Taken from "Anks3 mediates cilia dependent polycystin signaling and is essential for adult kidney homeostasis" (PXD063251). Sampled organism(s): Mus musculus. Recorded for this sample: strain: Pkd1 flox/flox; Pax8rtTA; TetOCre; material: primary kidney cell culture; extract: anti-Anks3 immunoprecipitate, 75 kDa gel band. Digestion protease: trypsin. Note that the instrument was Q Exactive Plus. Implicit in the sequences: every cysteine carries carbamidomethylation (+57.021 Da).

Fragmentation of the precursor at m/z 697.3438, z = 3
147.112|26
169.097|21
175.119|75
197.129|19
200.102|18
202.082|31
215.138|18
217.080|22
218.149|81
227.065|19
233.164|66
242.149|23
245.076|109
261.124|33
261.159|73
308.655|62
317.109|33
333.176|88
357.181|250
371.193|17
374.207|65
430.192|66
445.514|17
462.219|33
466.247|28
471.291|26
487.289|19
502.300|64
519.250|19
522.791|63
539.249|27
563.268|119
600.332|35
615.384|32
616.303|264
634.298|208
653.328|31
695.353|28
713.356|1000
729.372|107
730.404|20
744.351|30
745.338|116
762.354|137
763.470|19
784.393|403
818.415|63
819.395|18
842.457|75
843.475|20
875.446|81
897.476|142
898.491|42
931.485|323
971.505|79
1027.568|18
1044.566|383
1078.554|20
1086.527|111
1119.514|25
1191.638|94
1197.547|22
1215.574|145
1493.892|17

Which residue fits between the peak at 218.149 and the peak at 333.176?
A difference of 115.027 is observed; it matches aspartate (D), residue mass 115.027.

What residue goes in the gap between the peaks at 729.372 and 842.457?
Difference 113.085, in line with leucine or isoleucine (L/I) (residue mass 113.084).

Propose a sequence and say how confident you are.
* KTQLEELEDELQATEDAK (very strong)

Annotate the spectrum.
y1 +K 147.112; y2 +A 218.149; y3 +D 333.176; y4 +E 462.219; y5 +T 563.268; y6 +A 634.298; y7 +Q 762.354; y8 +L 875.446; y10 +DE 1119.514; b4 471.291; b5 +E 600.332; b6 +E 729.372; b7 +L 842.457; b8 +E 971.505; b9 +D 1086.527; b10 +E 1215.574; y7-H2O 744.351; y7-NH3 745.338; b10-H2O 1197.547; internal QLE 371.193; internal QATE 430.192